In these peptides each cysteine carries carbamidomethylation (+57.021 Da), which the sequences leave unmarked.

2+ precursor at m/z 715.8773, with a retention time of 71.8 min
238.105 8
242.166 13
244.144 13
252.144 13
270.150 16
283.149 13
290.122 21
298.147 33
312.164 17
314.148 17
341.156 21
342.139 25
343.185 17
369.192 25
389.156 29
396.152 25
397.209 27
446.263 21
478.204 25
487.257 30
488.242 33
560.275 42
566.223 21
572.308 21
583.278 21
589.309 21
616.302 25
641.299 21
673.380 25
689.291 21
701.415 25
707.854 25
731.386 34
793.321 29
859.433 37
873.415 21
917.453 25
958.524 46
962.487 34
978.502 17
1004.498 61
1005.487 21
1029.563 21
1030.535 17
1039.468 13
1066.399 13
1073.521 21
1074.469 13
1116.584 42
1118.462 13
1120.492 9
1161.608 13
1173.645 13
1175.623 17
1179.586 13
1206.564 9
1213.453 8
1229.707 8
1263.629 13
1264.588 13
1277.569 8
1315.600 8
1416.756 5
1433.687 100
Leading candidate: SNLSAVQIDQDLK
Confidence: 0.90
Chemical formula: C60H103N17O23
Calculated monoisotopic mass: 1429.7413 Da
Share of listed intensity explained: 12%
Residues whose order the peaks leave open: S1-L3, I8-K13
Labelled peaks:
m/z 572.308: b6
m/z 731.386: y6
m/z 958.524: y8
m/z 1029.563: y9
m/z 1116.584: y10

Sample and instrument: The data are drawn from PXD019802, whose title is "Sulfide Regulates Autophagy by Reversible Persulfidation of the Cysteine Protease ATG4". Sample: Arabidopsis thaliana. Leaf proteins were tag-switch labelled and persulfidated proteins enriched on streptavidin beads, TCA/acetone precipitated and trypsin digested. Analysis by nano-LC-MS/MS on a TripleTOF 5600, with DDA for the spectral library and SWATH-DIA for quantitation. The sample: genotype: wild type; material: leaf; treatment: abscisic acid; time: 3 h; medium: soil; extract: persulfidated proteins (tag-switch, streptavidin enrichment). Digestion was done with trypsin. Acquired on TripleTOF 5600.